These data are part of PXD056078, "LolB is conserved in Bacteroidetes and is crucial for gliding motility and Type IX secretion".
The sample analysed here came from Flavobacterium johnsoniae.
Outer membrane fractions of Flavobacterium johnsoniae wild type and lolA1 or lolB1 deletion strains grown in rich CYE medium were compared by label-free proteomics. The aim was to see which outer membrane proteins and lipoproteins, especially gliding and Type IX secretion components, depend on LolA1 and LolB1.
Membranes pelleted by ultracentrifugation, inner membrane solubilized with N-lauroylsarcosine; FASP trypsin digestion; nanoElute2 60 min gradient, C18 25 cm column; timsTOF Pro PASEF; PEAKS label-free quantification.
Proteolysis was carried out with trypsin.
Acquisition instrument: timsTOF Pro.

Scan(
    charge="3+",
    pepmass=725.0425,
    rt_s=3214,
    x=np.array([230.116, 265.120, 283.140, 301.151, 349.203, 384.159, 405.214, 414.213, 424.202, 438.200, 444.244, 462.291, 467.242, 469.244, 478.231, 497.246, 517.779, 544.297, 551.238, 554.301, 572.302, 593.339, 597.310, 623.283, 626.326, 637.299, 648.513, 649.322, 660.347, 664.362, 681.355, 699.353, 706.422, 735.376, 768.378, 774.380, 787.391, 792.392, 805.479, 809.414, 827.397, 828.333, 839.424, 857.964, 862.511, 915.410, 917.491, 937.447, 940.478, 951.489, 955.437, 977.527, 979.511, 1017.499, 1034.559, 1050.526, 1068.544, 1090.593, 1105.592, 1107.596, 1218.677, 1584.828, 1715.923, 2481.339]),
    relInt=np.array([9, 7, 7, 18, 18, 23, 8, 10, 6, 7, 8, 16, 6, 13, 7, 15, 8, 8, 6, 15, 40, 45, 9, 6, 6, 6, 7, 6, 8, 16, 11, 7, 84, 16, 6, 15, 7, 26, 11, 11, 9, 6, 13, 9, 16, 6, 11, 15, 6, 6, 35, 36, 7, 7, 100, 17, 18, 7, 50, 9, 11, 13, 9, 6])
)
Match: GATASALYGYLAGN(+0.98)GVLMITTK
Posterior probability: 0.99
Modified residues: deamidation on N14; Calculated monoisotopic mass: 2172.1137 Da; Share of listed intensity explained: 70%; Cleavages seen: 16 of 21; Protein: SusC-like TonB-dependent receptor (Fjoh_0403, A5FMY7); Location: 230-251; Protein's organism: Flavobacterium johnsoniae; Neutral mass: 2172.106 Da
Peak identities: 349.20 (y3 +TTK), 462.29 (y4 +I), 593.34 (y5 +M), 706.42 (y6 +L), 805.48 (y7 +V), 862.51 (y8 +G), 977.53 (y9 +N(+0.98)), 1034.56 (y10 +G), 517.78 (y10^2), 1105.59 (y11 +A), 1218.68 (y12 +L), 857.96 (y16^2), 230.12 (b3 +GAT), 301.15 (b4 +A), 572.30 (b7 +SAL), 735.38 (b8 +Y), 792.39 (b9 +G), 955.44 (b10 +Y), 1068.54 (b11 +L), 544.30 (y11-18^2), 1584.83 (y15-17), 283.14 (b4-18), 554.30 (b7-18), 774.38 (b9-18), 937.45 (b10-18), 1050.53 (b11-18), 384.16 (internal YGY), 405.21 (internal ALYG)